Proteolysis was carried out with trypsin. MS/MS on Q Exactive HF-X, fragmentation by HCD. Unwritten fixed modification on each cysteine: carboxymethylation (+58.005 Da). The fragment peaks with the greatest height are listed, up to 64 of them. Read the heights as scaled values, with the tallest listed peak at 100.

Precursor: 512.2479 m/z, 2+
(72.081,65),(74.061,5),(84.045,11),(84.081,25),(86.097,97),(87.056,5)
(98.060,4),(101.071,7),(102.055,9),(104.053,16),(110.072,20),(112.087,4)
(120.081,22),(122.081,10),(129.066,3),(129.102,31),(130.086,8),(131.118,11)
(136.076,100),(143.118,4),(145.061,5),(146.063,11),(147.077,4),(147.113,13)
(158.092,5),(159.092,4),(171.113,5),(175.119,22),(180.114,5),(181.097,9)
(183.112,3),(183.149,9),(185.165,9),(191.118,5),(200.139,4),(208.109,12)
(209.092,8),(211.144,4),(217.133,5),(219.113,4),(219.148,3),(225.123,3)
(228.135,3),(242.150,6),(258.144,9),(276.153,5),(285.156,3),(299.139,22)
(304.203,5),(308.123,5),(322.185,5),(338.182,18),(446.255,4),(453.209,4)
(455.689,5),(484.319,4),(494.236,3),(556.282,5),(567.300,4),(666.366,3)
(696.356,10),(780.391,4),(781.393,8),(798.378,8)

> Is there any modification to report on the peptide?
No reportable modification.

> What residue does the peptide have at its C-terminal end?
R, that is, arginine.

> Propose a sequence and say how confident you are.
QPPFTDYR (0.98)

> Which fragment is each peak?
{"immonium T": 74.06, "immonium Q-NH3": 84.05, "a1": 101.07, "immonium R-NH3": 112.09, "immonium F": 120.08, "immonium Y": 136.08, "y1-NH3": 158.09, "y1": 175.12, "b2-H2O": 208.11, "b2-NH3": 209.09, "y2": 338.18, "y3": 453.21, "y6": 798.38}